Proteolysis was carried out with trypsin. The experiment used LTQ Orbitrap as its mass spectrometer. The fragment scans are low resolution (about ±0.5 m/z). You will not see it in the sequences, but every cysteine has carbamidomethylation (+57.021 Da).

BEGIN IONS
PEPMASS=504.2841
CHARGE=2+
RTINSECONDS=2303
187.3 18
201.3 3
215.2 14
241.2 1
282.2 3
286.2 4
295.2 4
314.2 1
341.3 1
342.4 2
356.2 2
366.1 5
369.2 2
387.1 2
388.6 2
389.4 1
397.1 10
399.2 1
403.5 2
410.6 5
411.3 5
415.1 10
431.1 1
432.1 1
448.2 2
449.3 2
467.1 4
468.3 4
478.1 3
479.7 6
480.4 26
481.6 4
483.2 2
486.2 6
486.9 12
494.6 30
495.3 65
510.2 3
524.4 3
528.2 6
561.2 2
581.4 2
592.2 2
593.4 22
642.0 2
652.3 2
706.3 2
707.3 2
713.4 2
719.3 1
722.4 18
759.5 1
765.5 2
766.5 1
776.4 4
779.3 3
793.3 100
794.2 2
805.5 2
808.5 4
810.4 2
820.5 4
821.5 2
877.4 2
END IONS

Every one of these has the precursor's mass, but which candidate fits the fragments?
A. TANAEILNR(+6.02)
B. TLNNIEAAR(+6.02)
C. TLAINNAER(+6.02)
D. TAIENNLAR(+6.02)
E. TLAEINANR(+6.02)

E, peptide TLAEINANR(+6.02).

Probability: 99%
Fragment assignments: 793.3 [y7], 495.3 [precursor-H2O++], 480.4 [y4], 593.4 [y5], 187.3 [a2], 722.4 [y6], 215.2 [b2], 397.1 [b4-H2O or y7++], 415.1 [b4], 528.2 [b5], 366.1 [y3], 286.2 [b3], 295.2 [y2], 776.4 [y7-NH3], 510.2 [b5-H2O], 794.2 [y7 iso1]